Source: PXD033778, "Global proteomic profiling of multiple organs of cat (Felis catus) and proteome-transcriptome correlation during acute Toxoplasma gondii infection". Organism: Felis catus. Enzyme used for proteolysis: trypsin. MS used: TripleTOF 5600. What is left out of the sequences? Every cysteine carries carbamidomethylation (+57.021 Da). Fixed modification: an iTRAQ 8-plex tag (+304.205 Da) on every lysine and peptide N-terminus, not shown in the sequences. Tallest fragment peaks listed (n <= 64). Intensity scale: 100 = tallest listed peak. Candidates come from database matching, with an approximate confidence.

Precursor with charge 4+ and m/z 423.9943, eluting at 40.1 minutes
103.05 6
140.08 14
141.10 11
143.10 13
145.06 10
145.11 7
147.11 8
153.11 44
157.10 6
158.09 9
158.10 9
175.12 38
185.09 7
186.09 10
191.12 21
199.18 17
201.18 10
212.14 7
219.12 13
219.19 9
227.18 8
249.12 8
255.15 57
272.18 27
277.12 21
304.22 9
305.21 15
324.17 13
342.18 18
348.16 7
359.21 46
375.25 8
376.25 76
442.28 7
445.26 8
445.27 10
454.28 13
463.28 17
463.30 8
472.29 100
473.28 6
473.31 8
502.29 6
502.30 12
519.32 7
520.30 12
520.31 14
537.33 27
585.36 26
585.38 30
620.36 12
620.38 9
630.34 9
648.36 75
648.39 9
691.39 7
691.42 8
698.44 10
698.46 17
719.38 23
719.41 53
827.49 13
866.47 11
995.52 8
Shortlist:
- ASGQAFELILSPR	high
Chemical formula: C69[13C]7H125N20[15N]O22
Monoisotopic mass: 1691.9513 Da
Precursor mass error: -1.9 ppm
Cleavages seen: 12 of 12
Taxon: Felis catus
Residues whose order the peaks leave open: none
Fragment matches: internal SG at 145.06; y1 at 175.12; internal SP at 185.09; internal FE-CO at 249.12; y2-NH3 at 255.15; y2 at 272.18; internal FE at 277.12; whole tag at 305.21; y3-NH3 at 342.18; internal AFE at 348.16; y3 at 359.21; b1 at 376.25; b2-H2O at 445.27; y4-H2O at 454.28; b2 at 463.28; y4 at 472.29; b3-H2O at 502.29; b3 at 520.30; y5 at 585.38; b4-H2O at 630.34; b4 at 648.36; y6 at 698.46; b5 at 719.41; y7 at 827.49; b6 at 866.47; b7 at 995.52